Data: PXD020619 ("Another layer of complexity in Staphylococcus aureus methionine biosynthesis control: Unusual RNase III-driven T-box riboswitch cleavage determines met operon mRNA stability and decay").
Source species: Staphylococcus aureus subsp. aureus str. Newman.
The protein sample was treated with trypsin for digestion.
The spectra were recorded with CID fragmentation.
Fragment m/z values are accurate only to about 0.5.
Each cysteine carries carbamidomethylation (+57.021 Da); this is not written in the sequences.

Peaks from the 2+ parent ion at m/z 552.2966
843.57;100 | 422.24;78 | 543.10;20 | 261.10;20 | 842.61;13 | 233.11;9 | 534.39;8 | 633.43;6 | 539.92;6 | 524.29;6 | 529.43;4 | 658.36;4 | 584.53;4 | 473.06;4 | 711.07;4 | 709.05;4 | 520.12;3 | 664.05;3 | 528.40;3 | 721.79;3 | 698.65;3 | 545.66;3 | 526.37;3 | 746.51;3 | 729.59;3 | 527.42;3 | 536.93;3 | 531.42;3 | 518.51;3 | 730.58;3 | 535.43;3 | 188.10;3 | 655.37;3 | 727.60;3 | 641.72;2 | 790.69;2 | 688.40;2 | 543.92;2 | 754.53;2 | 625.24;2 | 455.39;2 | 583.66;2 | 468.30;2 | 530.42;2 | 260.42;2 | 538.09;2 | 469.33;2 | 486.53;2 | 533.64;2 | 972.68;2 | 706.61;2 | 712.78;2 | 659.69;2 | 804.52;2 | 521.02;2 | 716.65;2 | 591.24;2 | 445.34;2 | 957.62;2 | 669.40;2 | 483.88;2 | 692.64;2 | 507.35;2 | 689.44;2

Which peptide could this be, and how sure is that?
MEPILEMIK (confident, 99%)

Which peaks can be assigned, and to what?
m/z 843.57: y7
m/z 422.24: y7^2
m/z 543.10: precursor-18^2
m/z 261.10: b2
m/z 233.11: a2
m/z 633.43: y5
m/z 746.51: y6
m/z 972.68: y8